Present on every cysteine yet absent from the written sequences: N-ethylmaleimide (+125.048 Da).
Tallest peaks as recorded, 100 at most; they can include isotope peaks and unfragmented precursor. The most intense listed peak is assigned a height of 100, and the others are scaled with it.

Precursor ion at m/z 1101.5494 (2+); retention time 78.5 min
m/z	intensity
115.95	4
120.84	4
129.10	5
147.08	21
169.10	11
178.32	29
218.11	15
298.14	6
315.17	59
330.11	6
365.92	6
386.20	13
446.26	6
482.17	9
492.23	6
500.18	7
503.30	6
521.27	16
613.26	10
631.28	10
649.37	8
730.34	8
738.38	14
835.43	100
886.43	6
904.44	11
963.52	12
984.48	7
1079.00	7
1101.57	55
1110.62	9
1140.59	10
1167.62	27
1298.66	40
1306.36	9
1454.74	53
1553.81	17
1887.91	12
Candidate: EMSTSLVGVMGFKPPPSAAPAQ [99%]
Modifications: none; Formula: C97H156N24O30S2; Precursor error: -0.8 ppm; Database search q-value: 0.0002; Taxon: Rhodotorula toruloides; Precursor neutral mass: 2201.084 Da
Ions assigned: {"147.08": "y1", "218.11": "y2", "315.17": "y3", "386.20": "y4", "738.38": "y8", "835.43": "y9", "963.52": "y10", "1167.62": "y12", "1298.66": "y13", "1454.74": "y15", "1553.81": "y16", "904.44": "b9", "1887.91": "b19", "298.14": "y3-NH3", "330.11": "b3-H2O", "631.28": "b6-H2O", "730.34": "b7-H2O", "886.43": "b9-H2O", "984.48": "b20-NH3++", "169.10": "AP internal", "521.27": "PPPSAA internal"}

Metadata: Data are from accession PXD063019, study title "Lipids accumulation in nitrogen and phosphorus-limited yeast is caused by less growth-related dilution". Species listed for the study: Yarrowia lipolytica and Rhodotorula toruloides. Sample conditions: strain: IFO0880; material: cells; method: label-free data-dependent acquisition, Orbitrap Fusion Lumos. Proteolysis was carried out with trypsin. The method of fragmentation was HCD.